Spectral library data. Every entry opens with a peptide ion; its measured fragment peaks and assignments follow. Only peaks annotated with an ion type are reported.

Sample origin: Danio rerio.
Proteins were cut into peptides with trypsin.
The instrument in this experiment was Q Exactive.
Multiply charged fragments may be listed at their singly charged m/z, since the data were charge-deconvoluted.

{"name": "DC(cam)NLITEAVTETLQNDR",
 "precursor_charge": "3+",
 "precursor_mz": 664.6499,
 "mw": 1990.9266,
 "peak_list": [[101.0715,9,"immonium Q"],[102.0552,21,"immonium E"],[143.1179,8,"internal AV-CO"],[171.1126,8,"internal AV"],[173.1286,7,"internal VT-CO"],[175.1187,46,"y1"],[183.1122,6,"internal VT-H2O"],[187.1440,14,"internal IT-CO"],[197.1288,6,"internal IT-H2O"],[200.1390,10,"internal NL-CO"],[201.0868,8,"internal EA"],[201.1229,10,"internal VT"],[203.1024,16,"internal TE-CO"],[213.0862,16,"internal TE-H2O"],[215.1387,9,"internal IT"],[228.1343,9,"internal NL"],[231.0974,27,"internal TE"],[248.0696,5,"a2"],[276.0643,43,"b2"],[290.1458,6,"y2"],[302.1340,17,"internal TEA"],[387.1611,5,"y3-NH3"],[390.1073,27,"b3"],[404.1882,25,"y3"],[475.1959,12,"a4"],[479.7362,7,"y8-H2O(2+)"],[503.1889,44,"b4"],[514.2349,5,"y4-H2O"],[515.2206,11,"y4-NH3"],[532.2462,58,"y4"],[616.2745,11,"b5"],[645.3297,38,"y5"],[746.3768,66,"y6"],[846.3574,7,"b7"],[857.4036,8,"y7-H2O"],[875.4202,47,"y7"],[917.3969,12,"b8"],[958.4494,23,"y8-H2O"],[976.4644,100,"y8"],[1075.5281,15,"y9"]]}
Confidence: 99%